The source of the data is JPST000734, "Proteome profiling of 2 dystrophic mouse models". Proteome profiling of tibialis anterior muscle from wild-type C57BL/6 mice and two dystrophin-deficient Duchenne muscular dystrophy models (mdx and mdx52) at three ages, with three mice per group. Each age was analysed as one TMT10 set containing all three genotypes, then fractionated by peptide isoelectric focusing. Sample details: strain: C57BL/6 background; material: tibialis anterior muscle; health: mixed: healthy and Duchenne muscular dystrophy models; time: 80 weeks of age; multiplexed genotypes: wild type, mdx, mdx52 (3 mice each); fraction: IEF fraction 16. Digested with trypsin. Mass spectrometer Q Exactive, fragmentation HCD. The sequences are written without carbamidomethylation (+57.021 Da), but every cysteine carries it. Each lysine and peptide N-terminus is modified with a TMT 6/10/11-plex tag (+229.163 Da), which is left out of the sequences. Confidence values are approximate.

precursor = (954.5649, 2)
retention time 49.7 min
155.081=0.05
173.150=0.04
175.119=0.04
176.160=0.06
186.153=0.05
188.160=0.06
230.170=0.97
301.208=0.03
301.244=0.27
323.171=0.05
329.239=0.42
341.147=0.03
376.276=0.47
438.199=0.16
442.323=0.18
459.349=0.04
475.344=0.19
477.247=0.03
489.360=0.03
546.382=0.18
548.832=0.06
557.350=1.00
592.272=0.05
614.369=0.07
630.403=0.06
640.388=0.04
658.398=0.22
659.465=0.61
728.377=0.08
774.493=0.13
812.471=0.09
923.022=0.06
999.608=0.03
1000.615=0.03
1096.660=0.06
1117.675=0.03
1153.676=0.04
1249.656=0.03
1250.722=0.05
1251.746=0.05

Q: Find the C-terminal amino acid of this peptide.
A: K, lysine.

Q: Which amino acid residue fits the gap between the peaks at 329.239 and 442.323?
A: A gap of 113.084 fits leucine or isoleucine (L/I), residue mass 113.084.

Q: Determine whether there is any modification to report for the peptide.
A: Reportable modification: yes; deamidation on N10.

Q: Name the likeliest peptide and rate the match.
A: VLDTPGPPQN(+0.98)LAVK - 0.99

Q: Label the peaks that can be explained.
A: 155.08 (int. PG) | 230.17 (cleaved tag) | 301.24 (a1) | 323.17 (int. PPQ) | 329.24 (b1) | 341.15 (int. PQN(+0.98)) | 376.28 (y1) | 438.20 (int. PPQN(+0.98)) | 442.32 (b2) | 475.34 (y2) | 477.25 (int. PGPPQ) | 546.38 (y3) | 548.83 (y8++) | 557.35 (b3) | 592.27 (int. PGPPQN(+0.98)) | 630.40 (a4) | 640.39 (b4-H2O) | 658.40 (b4) | 659.47 (y4) | 774.49 (y5) | 812.47 (b6) | 999.61 (y7) | 1000.62 (y7 isotope) | 1096.66 (y8) | 1153.68 (y9) | 1249.66 (b10) | 1250.72 (y10)

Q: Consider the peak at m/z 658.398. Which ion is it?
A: The m/z 658.398 peak is b4, meaning the first 4 residues (VLDT), charge 1+.

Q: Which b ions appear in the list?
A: b1, b2, b3, b4, b6 and b10.